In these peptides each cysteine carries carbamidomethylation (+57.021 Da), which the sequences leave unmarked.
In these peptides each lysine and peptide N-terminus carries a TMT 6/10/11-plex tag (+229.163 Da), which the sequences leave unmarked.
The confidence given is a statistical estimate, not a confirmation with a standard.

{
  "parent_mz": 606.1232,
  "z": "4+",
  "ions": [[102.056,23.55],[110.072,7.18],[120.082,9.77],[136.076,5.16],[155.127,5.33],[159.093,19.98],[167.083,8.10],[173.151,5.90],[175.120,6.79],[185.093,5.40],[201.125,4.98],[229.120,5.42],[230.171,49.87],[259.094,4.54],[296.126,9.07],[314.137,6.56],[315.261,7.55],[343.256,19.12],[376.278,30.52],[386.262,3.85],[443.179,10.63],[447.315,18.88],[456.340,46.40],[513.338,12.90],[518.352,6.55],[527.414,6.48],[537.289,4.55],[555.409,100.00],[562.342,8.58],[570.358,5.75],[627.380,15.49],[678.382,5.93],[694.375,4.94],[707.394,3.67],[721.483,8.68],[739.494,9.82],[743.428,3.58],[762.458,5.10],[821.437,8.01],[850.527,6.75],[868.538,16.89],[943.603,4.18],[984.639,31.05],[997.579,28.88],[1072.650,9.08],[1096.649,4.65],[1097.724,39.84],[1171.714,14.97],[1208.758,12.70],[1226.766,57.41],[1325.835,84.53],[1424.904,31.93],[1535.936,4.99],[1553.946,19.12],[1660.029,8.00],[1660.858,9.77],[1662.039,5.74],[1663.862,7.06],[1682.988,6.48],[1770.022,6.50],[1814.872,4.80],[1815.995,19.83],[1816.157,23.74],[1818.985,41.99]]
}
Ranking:
#1 ILVPSEEVVEIKGGHK (very high)
Modifications: only the fixed ones | Formula: C102[13C]12H192N23[15N]3O30 | Precursor error: +1.1 ppm | Bonds covered: 15 of 15 | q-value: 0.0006 | Taxon: Cupriavidus necator | Order not fixed by the main ion series: none
Peaks accounted for:
376.28  y(1)
513.34  y(2)
570.36  y(3)
627.38  y(4)
984.64  y(5)
1097.72  y(6)
1226.77  y(7)
1325.84  y(8)
1424.90  y(9)
1553.95  y(10)
1682.99  y(11)
1770.02  y(12)
343.26  b(1)
456.34  b(2)
555.41  b(3)
739.49  b(5)
868.54  b(6)
997.58  b(7)
1096.65  b(8)
1208.76  y(7)-H2O
1535.94  y(10)-H2O
721.48  b(5)-H2O
850.53  b(6)-H2O
315.26  a(1)
527.41  a(3)
167.08  int. PS-H2O
185.09  int. PS
201.13  int. EV-CO
229.12  int. EV
259.09  int. EE
296.13  int. PSE-H2O
314.14  int. PSE
443.18  int. PSEE
102.06  immonium E
110.07  immonium H
230.17  tag ion

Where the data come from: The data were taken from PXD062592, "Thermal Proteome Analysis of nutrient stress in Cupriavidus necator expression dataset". Organism of origin: Cupriavidus necator H16. Sample conditions: strain: H16; material: cells. The sample was digested using trypsin. The data come from Q Exactive. Where isotope peaks gave a fragment's charge, it was converted to its singly charged m/z.